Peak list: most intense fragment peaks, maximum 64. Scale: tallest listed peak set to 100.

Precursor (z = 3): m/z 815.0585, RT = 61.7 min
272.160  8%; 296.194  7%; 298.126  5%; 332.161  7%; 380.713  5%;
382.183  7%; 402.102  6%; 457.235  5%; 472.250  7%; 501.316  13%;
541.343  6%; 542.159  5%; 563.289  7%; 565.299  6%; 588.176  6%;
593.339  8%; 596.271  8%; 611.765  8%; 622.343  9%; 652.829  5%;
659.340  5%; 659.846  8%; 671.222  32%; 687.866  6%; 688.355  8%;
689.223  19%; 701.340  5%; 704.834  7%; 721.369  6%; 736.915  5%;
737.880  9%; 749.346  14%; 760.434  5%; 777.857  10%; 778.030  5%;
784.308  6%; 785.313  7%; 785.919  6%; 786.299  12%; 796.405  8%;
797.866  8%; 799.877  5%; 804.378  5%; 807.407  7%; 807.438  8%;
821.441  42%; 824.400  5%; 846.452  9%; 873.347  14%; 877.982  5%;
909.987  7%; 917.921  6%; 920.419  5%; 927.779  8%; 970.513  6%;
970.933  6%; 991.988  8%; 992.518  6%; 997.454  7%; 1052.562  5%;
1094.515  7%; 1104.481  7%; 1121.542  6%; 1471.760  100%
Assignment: C[Pyro-carbamidomethyl]EEWTIAVPGPPHDLQVQEVR, probability 40%
Fragment matches: {"y11²⁺": 659.340, "y12²⁺": 687.866, "y13": 1471.760, "y14²⁺": 785.919, "y15²⁺": 821.441, "y16²⁺": 877.982, "b3": 402.102, "b4": 588.176, "b5": 689.223, "b7": 873.347, "b5-H2O": 671.222, "b6-H2O": 784.308, "y11²⁺ iso1": 659.846}

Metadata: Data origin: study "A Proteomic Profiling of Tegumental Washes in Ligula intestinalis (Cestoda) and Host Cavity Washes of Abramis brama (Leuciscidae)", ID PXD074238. Sample conditions: extract: PBS wash with protease inhibitors. The digestion used trypsin. The instrument was timsTOF Pro.